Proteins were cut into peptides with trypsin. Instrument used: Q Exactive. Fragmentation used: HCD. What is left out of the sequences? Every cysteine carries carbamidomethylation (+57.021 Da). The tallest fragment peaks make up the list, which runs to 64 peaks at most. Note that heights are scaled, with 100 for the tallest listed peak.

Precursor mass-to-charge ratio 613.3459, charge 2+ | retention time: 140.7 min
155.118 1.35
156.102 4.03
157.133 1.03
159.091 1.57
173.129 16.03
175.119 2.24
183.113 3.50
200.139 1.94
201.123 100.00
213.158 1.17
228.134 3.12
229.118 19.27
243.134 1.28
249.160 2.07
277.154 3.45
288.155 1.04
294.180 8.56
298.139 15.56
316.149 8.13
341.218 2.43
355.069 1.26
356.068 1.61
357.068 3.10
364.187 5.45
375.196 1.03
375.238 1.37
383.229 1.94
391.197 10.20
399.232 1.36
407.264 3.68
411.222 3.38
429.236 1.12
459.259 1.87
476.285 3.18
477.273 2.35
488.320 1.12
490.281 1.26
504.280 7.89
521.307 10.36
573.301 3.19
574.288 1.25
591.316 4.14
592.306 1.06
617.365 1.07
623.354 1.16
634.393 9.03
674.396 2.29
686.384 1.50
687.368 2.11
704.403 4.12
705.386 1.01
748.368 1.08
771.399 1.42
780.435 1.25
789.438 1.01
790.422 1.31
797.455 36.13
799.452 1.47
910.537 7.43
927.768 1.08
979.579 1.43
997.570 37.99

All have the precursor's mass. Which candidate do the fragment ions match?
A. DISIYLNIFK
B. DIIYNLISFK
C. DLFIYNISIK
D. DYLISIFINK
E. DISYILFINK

Candidate A.

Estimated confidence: 99%
Matched peaks:
- 201.123: a2
- 997.570: y8
- 797.455: y6
- 229.118: b2
- 298.139: b3-18
- 521.307: y4
- 391.197: int(YLN)
- 634.393: y5
- 294.180: y2
- 316.149: b3
- 504.280: y4-17
- 910.537: y7
- 364.187: int(SIY)
- 407.264: y3
- 277.154: y2-17
- 411.222: b4-18
- 228.134: int(LN)
- 341.218: int(LNI)
- 477.273: int(ISIY)
- 687.368: b6-18
- 200.139: int(LN-28)
- 399.232: y6^2
- 490.281: y8-18^2
- 780.435: y6-17
- 574.288: b5-18
- 429.236: b4
- 617.365: y5-17
- 288.155: a3
- 705.386: b6